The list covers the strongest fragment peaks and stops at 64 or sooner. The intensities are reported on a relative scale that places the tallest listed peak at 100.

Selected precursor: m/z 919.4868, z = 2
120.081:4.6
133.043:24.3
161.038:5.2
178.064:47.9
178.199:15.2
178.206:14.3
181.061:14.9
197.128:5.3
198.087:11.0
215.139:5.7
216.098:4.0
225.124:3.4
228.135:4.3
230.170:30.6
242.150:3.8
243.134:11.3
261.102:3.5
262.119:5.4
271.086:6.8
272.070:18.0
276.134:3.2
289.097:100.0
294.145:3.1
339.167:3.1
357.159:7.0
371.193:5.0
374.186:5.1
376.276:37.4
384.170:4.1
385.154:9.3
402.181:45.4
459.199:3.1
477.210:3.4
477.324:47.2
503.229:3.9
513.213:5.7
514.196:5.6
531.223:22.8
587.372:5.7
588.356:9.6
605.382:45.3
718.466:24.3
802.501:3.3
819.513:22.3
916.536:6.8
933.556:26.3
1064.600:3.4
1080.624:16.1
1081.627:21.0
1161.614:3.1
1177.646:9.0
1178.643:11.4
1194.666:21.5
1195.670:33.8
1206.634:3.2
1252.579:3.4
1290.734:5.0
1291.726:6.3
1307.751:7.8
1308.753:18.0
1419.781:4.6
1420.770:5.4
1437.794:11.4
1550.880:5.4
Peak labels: 289.10 = b_2; 477.32 = y_2; 402.18 = b_3; 605.38 = y_3; 376.28 = y_1; 230.17 = tag ion; 933.56 = y_6; 718.47 = y_4; 133.04 = a_1; 531.22 = b_4; 819.51 = y_5; 1194.67 = y_8; 1081.63 = y_7 iso1; 272.07 = b_2-17; 1080.62 = y_7; 1178.64 = y_8-17 iso1; 243.13 = LE internal; 198.09 = NT-18 internal; 588.36 = y_3-17; 385.15 = b_3-17; 1177.65 = y_8-17; 1307.75 = y_9; 271.09 = b_2-18; 916.54 = y_6-17; 215.14 = TL internal; 513.21 = b_4-18; 587.37 = y_3-18; 514.20 = b_4-17; 262.12 = NF internal; 197.13 = TL-18 internal; 374.19 = a_3; 371.19 = QLE internal; 1290.73 = y_9-17; 120.08 = imm. F; 228.14 = IN internal; 384.17 = b_3-18; 216.10 = NT internal; 503.23 = a_4; 242.15 = QL internal; 261.10 = a_2; 477.21 = NFNT internal; 225.12 = LE-18 internal
Best hit: C(cam)QLEINFNTLQTK(tmt) (99%)
Modified residues: carbamidomethylation on C1 and a TMT 6/10/11-plex tag on K13
Elemental formula: C77[13C]4H133N20[15N]O25S
Calculated monoisotopic mass: 1836.9607 Da
Precursor mass error: -0.9 ppm
Share of listed intensity explained: 75%
Bond coverage: 11 of 12
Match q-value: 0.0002
Order taken from the database: C1-Q2

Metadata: The material is from Mus musculus. Experimental condition: run type: fraction series; material: liver; genotype: Hlcs floxed; time: 24 h fasted; tmt mix: eGFP-injected control and iCre-injected Hlcs liver knockout; fraction: 2. Enzymatic digestion was performed using trypsin. The measurements used Orbitrap Fusion Lumos as the mass spectrometer and HCD for fragmentation.